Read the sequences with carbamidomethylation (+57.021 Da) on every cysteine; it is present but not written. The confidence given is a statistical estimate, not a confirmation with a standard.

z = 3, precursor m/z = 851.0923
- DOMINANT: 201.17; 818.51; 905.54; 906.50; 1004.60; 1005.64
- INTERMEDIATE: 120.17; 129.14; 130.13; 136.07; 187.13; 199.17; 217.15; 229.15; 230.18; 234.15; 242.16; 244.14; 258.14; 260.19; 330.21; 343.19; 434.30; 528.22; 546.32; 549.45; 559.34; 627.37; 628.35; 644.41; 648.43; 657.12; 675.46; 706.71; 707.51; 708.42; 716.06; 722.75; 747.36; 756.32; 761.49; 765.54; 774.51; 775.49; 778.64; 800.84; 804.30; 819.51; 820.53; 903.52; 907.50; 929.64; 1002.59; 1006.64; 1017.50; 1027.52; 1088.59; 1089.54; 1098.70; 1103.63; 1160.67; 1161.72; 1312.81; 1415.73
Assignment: DLTDTVEKDASESGVVSGLVDSISK
Certainty: firm, 99%
Modifications: none
Formula: C106H179N27O45
Intensity explained: 61%
Bonds covered: 15 of 24
Protein's organism: Exaiptasia diaphana
Observed mass: 2550.255 Da
Residues the ladder does not order: D1-L2, D4-T5, V6-D9, S11-S13, S22-I23, S24-K25
What each peak is: y1-H2O (129.14), a2 (201.17), y2-NH3 (217.15), b2 (229.15), y2 (234.15), b3 (330.21), y4 (434.30), b5-H2O (528.22), b5 (546.32), y5 (549.45), b6-H2O (627.37), y6 (648.43), b14-H2O++ (716.06), b7-H2O (756.32), y7 (761.49), b15-H2O++ (765.54), b15++ or b7 (774.51), y8 (818.51), y8 13C (819.51), y9 (905.54), y9 13C (906.50), y10 (1004.60), y10 13C (1005.64), b9 (1017.50), b10 (1088.59), b10 13C (1089.54), y11 (1103.63), y12 (1160.67), y12 13C (1161.72)

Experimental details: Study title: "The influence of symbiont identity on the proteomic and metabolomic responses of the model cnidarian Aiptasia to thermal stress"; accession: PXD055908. Organism of origin: Exaiptasia diaphana. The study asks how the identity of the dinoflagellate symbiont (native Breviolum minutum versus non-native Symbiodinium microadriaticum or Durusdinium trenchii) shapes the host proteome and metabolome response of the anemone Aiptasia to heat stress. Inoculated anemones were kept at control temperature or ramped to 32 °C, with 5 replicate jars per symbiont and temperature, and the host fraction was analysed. Sample conditions: material: host tissue fraction (symbionts removed). Proteins were digested with trypsin. Acquisition details: instrument Orbitrap Fusion Lumos, fragmentation HCD. Expect fragment mass errors of up to 0.5 m/z.